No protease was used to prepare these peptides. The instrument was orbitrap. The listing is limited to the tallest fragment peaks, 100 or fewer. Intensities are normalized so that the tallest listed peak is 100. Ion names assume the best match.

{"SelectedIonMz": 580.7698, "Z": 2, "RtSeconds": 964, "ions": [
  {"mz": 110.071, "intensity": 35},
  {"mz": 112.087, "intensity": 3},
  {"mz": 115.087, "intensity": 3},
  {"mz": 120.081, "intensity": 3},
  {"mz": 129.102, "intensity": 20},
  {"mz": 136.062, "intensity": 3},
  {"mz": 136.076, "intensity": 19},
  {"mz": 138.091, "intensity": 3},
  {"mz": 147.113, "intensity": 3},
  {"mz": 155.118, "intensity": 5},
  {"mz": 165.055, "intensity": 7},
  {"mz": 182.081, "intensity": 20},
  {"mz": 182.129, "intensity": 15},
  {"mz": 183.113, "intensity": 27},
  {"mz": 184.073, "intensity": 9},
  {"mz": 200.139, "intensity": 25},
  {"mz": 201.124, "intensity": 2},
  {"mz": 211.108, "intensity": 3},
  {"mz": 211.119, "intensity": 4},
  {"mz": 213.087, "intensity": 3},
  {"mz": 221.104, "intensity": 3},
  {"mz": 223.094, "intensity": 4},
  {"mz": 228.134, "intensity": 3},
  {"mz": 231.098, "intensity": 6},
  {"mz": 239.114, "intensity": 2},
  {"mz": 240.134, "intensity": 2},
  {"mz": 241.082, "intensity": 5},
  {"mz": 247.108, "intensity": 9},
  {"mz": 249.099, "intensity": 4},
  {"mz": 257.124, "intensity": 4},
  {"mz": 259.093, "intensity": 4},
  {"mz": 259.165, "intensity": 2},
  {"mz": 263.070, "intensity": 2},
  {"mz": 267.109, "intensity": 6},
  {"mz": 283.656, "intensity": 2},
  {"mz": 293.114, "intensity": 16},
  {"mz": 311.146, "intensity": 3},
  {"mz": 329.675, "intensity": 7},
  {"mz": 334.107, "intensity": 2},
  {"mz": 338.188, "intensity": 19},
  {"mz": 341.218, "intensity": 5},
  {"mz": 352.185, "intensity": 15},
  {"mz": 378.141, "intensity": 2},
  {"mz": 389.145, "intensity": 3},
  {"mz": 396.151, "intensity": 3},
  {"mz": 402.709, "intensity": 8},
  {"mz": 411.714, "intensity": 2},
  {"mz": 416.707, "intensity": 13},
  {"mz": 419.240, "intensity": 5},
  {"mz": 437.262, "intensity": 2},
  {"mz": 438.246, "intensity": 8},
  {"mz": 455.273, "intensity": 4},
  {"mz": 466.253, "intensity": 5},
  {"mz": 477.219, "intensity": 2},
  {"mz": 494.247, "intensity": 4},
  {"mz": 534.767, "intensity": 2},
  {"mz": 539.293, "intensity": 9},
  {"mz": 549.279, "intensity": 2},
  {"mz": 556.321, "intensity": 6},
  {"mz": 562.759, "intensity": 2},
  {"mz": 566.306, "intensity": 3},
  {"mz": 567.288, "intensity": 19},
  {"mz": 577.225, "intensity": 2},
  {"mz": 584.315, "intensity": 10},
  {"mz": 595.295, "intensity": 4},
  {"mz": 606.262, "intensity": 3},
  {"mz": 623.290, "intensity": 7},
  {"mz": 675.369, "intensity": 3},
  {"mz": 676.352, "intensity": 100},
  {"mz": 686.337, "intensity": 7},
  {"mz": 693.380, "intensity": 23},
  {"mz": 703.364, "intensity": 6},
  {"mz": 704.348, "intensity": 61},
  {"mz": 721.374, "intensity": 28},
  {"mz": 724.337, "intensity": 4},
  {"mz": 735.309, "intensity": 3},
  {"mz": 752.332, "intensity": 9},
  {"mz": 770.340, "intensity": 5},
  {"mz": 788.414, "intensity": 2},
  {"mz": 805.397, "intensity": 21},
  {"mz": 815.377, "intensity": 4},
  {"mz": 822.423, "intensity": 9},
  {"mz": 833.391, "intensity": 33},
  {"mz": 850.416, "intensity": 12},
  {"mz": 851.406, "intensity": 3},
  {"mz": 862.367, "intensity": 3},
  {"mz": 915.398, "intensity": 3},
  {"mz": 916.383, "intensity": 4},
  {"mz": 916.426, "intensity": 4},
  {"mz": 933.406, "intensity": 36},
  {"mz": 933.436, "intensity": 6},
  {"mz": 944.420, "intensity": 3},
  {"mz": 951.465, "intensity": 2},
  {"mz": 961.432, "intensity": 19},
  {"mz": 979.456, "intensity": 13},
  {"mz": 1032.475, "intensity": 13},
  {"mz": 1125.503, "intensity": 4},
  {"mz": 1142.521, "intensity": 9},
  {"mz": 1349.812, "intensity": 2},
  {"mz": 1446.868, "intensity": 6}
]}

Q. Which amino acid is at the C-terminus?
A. Y, tyrosine.

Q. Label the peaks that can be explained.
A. y1 +Y (182.081), y4 +HEE (577.225), y6 +RE (862.367), y7 +A (933.406), y8 +V (1032.475), b2 +QV (228.134), b4 +AR (455.273), b5 +E (584.315), b6 +H (721.374), b7 +E (850.416), b8 +E (979.456), y2-H2O (293.114), y7-H2O (915.398), y7-NH3 (916.383), b2-NH3 (211.108), b4-H2O (437.262), b4-NH3 (438.246), b5-H2O (566.306), b5-NH3 (567.288), b5-H2O++ (283.656), b6-H2O (703.364), b6-NH3 (704.348), b6-H2O++ (352.185), b7-NH3 (833.391), b7-H2O++ (416.707), a2 (200.139), a5 (556.321), a6 (693.380), a7 (822.423), a8 (951.465), int. EE-CO (231.098), int. EH-CO (239.114), int. EE-H2O (241.082), int. EH-H2O (249.099), int. EE (259.093), int. EH (267.109), int. EHE-H2O (378.141), int. EHE (396.151), int. AREH (494.247), immonium H (110.071), immonium R-NH3 (112.087), immonium Y (136.076)

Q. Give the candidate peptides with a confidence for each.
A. QVAREHEEY, 0.99

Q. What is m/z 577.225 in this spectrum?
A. The signal at m/z 577.225 is annotated y4: the last 4 residues (HEEY), charge 1+.

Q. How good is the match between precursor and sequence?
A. The theoretical value, m/z 580.7702, yields a relative error of -0.6 ppm.

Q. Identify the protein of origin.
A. Nesprin-3 (SYNE3, Q6ZMZ3), residues 217 to 225.

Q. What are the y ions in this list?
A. y1, y4, y6, y7 and y8.